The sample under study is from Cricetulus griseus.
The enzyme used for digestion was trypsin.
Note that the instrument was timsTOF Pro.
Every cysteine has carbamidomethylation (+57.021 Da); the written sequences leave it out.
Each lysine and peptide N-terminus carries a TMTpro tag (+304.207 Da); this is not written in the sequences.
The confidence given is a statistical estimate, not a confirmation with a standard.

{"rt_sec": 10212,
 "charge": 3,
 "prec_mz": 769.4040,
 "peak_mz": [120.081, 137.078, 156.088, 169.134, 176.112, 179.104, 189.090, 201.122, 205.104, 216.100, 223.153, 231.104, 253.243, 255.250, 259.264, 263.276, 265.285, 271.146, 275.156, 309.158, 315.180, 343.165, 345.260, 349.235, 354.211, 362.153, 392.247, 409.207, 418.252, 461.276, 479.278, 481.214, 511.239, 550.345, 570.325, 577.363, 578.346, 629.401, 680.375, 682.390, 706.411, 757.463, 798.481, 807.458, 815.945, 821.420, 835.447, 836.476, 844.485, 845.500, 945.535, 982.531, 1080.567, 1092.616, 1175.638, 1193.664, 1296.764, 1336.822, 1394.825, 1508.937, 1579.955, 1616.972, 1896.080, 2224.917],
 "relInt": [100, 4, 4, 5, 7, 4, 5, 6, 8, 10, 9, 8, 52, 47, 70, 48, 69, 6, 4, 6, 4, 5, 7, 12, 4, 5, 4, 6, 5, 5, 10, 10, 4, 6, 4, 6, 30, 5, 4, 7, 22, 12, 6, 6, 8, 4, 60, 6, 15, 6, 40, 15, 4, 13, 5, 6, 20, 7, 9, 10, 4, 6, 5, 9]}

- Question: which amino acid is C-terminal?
  It is arginine (R).

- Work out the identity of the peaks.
  629.40 = y5, 757.46 = y6 +Q, 844.49 = y7 +S, 945.54 = y8 +T, 1092.62 = y9 +F, 1193.66 = y10 +T, 392.25 = b1 +S, 479.28 = b2 +S, 578.35 = b3 +V, 706.41 = b4 +Q, 835.45 = b5 +E, 982.53 = b6 +F, 1175.64 = y10-H2O, 461.28 = b2-H2O, 550.35 = a3, 807.46 = a5, 481.21 = internal MTFT, 120.08 = imm(F)

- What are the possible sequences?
  SSVQEFMTFTSQLIVER (prob. 99%)

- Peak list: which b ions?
  b1, b2, b3, b4, b5 and b6.

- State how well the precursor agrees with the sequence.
  Against the calculated m/z of 769.4056, the error is -2.0 ppm.

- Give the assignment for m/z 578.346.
  That peak, m/z 578.346, is b3: the first 3 residues (SSV), charge 1+.